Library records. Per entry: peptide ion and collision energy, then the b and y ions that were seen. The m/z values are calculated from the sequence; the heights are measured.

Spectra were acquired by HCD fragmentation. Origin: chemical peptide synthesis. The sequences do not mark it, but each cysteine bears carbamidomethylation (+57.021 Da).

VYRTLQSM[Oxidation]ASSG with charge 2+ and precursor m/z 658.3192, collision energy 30
163.071 59 y2
250.103 21 y3
419.240 26 b3
424.735 16 b7²⁺
498.253 37 b8²⁺
520.288 17 b4
533.771 31 b9²⁺
577.287 28 b10²⁺
633.372 39 b5
761.430 100 b6
848.462 51 b7
995.498 55 b8
1066.535 56 b9
1153.567 31 b10

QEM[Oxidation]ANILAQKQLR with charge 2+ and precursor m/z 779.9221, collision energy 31
175.119 23 y1
258.108 17 b2
288.203 12 y2
405.144 7 b3
416.262 22 y3
476.181 4 b4
544.357 23 y4
577.854 4 y10²⁺
590.224 4 b5
651.372 13 y11²⁺
672.415 31 y5
703.308 6 b6
715.893 12 y12²⁺
743.452 75 y6
856.536 100 y7
969.620 31 y8
1083.663 39 y9
1154.700 28 y10
1301.736 6 y11

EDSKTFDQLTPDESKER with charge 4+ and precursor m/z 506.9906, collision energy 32
175.119 4 y1
245.077 2 b2
260.148 4 y4²⁺
287.475 3 y7³⁺
304.162 3 y2
321.158 2 y8³⁺
324.669 2 y5²⁺
382.183 5 y6²⁺
430.709 100 y7²⁺
432.257 2 y3
481.233 45 y8²⁺
519.289 8 y4
537.775 5 y9²⁺
594.295 2 y15³⁺
648.331 9 y5
659.318 1 y11²⁺
763.358 11 y6
860.411 20 y7
961.458 3 y8

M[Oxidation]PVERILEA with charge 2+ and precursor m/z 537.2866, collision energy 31
219.098 14 y2
245.095 18 b2
315.157 7 b5²⁺
332.182 4 y3
344.164 21 b3
371.699 14 b6²⁺
428.241 18 b7²⁺
463.769 39 y8²⁺
492.763 21 b8²⁺
601.367 18 y5
629.308 4 b5
730.409 86 y6
742.392 18 b6
829.478 93 y7
855.476 29 b7
926.531 100 y8

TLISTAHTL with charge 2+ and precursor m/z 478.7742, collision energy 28
132.102 9 y1
215.139 82 b2
233.150 3 y2
328.223 5 b3
370.208 18 y3
371.708 6 y7²⁺
441.246 5 y4
542.293 14 y5
629.325 74 y6
724.399 25 b7
742.409 100 y7
825.446 3 b8
855.493 4 y8

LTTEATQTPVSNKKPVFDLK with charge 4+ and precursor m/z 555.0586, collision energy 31
147.113 14 y1
215.139 23 b2
260.197 49 y2
359.710 3 y6²⁺
375.224 4 y3
445.229 4 b4
457.938 11 y12³⁺
491.621 1 y13³⁺
516.266 5 b5
522.292 5 y4
544.827 1 y9²⁺
588.343 17 y10²⁺
617.314 4 b6
621.361 2 y5
637.877 9 y11²⁺
668.365 1 y18³⁺
686.403 100 y12²⁺
718.413 27 y6
736.927 28 y13²⁺
745.373 3 b7
800.956 5 y14²⁺
846.508 7 y7
851.480 10 y15²⁺
886.999 16 y16²⁺
951.520 3 y17²⁺
974.603 2 y8
1088.646 2 y9
1175.678 6 y10
1274.747 1 y11
1371.799 3 y12

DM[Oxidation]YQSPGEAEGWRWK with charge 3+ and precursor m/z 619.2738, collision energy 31
147.113 9 y1
263.070 71 b2
333.192 5 y2
366.701 7 y5²⁺
426.133 10 b3
431.222 4 y6²⁺
466.741 9 y7²⁺
489.293 7 y3
531.262 3 y8²⁺
554.192 2 b4
559.773 9 y9²⁺
608.299 100 y10²⁺
641.224 4 b5
651.815 88 y11²⁺
675.373 7 y4
715.844 15 y12²⁺
732.394 39 y5
797.376 45 y13²⁺
861.437 23 y6
924.340 1 b8
932.474 27 y7
1061.516 5 y8
1118.538 15 y9
1215.591 33 y10
1302.623 19 y11